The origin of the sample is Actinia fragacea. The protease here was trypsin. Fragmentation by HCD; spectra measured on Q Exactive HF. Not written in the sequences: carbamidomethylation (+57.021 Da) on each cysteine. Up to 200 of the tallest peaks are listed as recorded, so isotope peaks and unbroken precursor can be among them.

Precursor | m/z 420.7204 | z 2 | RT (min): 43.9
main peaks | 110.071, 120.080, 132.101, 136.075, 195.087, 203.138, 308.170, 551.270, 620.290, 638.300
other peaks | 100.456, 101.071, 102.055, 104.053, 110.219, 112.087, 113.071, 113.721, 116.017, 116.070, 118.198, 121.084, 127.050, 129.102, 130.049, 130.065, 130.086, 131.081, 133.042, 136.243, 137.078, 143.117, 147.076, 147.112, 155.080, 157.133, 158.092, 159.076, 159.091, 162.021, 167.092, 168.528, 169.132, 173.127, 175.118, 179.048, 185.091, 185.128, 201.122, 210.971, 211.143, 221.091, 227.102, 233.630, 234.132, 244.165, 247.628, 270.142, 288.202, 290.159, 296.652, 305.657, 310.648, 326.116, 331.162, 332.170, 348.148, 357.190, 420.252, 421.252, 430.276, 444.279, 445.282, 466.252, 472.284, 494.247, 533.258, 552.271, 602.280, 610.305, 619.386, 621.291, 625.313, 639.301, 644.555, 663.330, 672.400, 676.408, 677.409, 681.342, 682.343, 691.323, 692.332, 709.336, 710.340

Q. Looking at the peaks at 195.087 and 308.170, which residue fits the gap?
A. The interval measures 113.083 and matches leucine or isoleucine (L/I), residue mass 113.084.

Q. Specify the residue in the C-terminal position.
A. Leucine or isoleucine, i.e. L/I.

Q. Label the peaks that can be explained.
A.
132.101 → y1+ +L
203.138 → y2+ +A
195.087 → b2+ +HG
308.170 → b3+ +L
494.247 → b4+ +W
247.628 → b4++
551.270 → b5+ +G
638.300 → b6+ +S
709.336 → b7+ +A
185.128 → y2-H2O+
290.159 → b3-H2O+
533.258 → b5-H2O+
620.290 → b6-H2O+
310.648 → b6-H2O++
691.323 → b7-H2O+
167.092 → a2+
466.252 → a4+
610.305 → a6+
681.342 → a7+
131.081 → int SA-CO
159.076 → int SA
357.190 → int GLW
110.071 → H immonium
159.091 → W immonium
552.271 → b5+ 13C
621.291 → b6-H2O+ 13C
639.301 → b6+ 13C
682.343 → a7+ 13C
692.332 → b7-H2O+ 13C
710.340 → b7+ 13C

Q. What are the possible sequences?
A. HGLWGSAL
Estimated confidence: confident, 99%

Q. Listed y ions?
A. y1 and y2.